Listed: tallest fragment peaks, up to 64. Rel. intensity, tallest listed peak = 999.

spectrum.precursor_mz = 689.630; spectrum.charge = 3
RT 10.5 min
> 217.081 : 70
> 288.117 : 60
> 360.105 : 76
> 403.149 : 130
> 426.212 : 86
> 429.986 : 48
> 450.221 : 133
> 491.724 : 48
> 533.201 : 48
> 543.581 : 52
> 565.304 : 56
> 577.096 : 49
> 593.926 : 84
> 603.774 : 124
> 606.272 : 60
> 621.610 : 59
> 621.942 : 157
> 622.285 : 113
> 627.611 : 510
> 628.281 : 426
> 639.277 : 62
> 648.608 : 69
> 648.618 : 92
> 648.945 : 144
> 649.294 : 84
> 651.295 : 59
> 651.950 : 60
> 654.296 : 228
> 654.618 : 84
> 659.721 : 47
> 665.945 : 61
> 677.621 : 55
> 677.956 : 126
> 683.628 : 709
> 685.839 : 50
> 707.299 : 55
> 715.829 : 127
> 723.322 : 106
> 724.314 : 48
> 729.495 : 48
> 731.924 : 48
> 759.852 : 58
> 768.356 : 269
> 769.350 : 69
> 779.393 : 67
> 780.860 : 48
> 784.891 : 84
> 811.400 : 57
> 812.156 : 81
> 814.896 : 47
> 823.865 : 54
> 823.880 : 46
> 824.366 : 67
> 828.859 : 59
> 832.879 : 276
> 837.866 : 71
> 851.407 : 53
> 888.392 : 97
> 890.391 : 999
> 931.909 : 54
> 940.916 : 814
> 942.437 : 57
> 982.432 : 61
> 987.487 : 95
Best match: DATDEDLTSHMKSGESKES [firm, 99%]
Formula: C81H131N23O38S
Calculated monoisotopic mass: 2065.8746 Da
Intensity explained: 62%
Backbone bonds with an ion: 11 of 18
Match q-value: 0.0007
Protein match: Osteopontin (Spp1, P10923)
Position in protein: 168-186
Taxon: Mus musculus
Observed mass: 2065.868 Da
Peak labels: 217.08 is y2-H2O | 288.12 is b3 | 360.11 is int DED | 403.15 is b4 | 426.21 is y8^2 | 450.22 is y4 | 491.72 is y9^2 | 593.93 is y16^3 | 603.77 is y11^2 | 627.61 is y17^3 | 651.30 is y18^3 | 654.30 is y12^2 | 683.63 is precursor-H2O^3 | 707.30 is b13-H2O^2 | 723.32 is y7 | 759.85 is y14-NH3^2 | 768.36 is y14^2 | 823.87 is y15-H2O^2 | 824.37 is y15-NH3^2 | 832.88 is y15^2 | 851.41 is y8 | 890.39 is y16^2 | 931.91 is y17-H2O^2 | 940.92 is y17^2 | 982.43 is y9

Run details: Species of origin: Mus musculus. Sample details: material: plasma; extract: endogenous peptide extract. The peptides were not produced by a protease digestion step. Spectra from timsTOF HT.